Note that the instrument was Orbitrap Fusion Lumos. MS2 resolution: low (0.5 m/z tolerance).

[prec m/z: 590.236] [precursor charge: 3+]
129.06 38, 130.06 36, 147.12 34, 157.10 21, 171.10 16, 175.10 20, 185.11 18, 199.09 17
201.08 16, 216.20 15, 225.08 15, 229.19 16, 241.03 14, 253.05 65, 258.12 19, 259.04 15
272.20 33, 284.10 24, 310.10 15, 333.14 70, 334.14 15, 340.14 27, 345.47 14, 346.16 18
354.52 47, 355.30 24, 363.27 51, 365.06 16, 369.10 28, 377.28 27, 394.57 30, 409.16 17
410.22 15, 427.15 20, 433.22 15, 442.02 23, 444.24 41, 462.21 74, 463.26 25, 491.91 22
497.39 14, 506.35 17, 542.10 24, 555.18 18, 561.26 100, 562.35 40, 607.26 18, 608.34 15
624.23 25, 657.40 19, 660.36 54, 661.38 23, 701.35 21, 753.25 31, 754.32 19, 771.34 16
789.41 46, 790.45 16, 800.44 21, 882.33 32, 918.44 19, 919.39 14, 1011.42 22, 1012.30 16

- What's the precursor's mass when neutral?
  A neutral mass of 1767.686 Da follows from (m/z − 1.00728) × 3.

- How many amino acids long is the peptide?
  The peptide has 15 residues.

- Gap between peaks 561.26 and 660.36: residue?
  A residue mass of 99.07, that of valine (V), matches the observed gap of 99.10.

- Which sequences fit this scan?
    DHSSQS(+79.97)EEEVVEGEK (85%)
  DHSS(+79.97)QSEEEVVEGEK (15%)
The doubt is over which residue is modified.

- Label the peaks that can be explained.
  [(561.26, "y5"), (462.21, "y4"), (333.14, "y3"), (253.05, "b2"), (660.36, "y6"), (789.41, "y7"), (444.24, "y4-H2O"), (562.35, "y5 M+1"), (129.06, "y1-H2O"), (147.12, "y1"), (882.33, "b8-H3PO4"), (753.25, "b7-H3PO4"), (377.28, "b7-H3PO4++"), (340.14, "b3"), (463.26, "y4 M+1"), (624.23, "b6-H3PO4"), (661.38, "y6 M+1"), (427.15, "b4"), (918.44, "y8"), (754.32, "b7-H3PO4 M+1"), (258.12, "y2-H2O"), (555.18, "b5 or b9++"), (506.35, "b9-H3PO4++"), (409.16, "b4-H2O"), (790.45, "y7 M+1"), (225.08, "a2"), (919.39, "y8 M+1")]

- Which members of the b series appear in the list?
  b2, b3 and b4.

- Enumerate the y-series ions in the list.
  y1, y3, y4, y5, y6, y7 and y8.